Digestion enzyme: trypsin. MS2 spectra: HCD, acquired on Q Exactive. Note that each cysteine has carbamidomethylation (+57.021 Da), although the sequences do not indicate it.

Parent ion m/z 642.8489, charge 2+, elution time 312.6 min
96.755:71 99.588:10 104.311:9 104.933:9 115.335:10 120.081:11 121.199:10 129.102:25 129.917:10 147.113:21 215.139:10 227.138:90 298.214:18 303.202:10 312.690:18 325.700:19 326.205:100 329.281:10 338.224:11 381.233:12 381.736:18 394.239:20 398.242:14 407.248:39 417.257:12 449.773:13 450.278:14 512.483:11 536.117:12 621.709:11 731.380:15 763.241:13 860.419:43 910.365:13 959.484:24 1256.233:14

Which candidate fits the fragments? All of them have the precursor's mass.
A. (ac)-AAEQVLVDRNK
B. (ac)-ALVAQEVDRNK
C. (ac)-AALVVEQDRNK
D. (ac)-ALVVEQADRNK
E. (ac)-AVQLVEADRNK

Option: D; peptide: (ac)-ALVVEQADRNK. The counts of b and y ions that match are 2 for A, 5 for B, 2 for C, 7 for D and 2 for E.

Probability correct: 99%
Peak labels:
129.102	y1-H2O
147.113	y1
227.138	b2
298.214	a3
326.205	b3
417.257	y3
731.380	y6
860.419	y7
959.484	y8